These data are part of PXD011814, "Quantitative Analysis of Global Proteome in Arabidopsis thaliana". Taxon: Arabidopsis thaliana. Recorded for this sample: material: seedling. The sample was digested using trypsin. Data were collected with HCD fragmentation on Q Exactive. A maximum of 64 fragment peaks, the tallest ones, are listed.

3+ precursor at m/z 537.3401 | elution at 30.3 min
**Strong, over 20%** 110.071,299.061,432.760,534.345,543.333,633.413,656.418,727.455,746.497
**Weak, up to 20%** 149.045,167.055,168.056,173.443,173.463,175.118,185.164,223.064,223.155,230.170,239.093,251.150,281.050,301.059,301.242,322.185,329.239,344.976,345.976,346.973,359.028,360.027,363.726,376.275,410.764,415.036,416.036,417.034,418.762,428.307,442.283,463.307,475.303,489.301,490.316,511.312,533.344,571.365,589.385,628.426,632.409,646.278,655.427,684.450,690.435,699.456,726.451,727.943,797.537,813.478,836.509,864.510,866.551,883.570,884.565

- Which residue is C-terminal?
  Lysine (K).

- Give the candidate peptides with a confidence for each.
  [TMT6plex]-VVDLAHLVASK[TMT6plex]
How sure: high, 99%

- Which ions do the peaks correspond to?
  110.071	H immonium
223.155	y2-H2O^2+
230.170	intact tag
251.150	int. HL
301.242	a1
322.185	int. LAH
329.239	b1
376.275	y1
428.307	b2
432.760	b6^2+
442.283	y6^2+
463.307	y2
489.301	b7^2+
534.345	y3
543.333	b3
628.426	a4
633.413	y4
656.418	b4
699.456	a5
727.455	b5
746.497	y5
864.510	b6

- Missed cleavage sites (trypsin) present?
  No missed cleavages.

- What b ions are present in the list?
  b1, b2, b3, b4, b5, b6 and b7.

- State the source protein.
  Glyceraldehyde-3-phosphate dehydrogenase GAPB, chloroplastic (GAPB, P25857), residues 407 to 417 (not unique: other genes encoding it, 2).

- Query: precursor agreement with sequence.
  +1.0 ppm, based on a calculated m/z of 537.3396.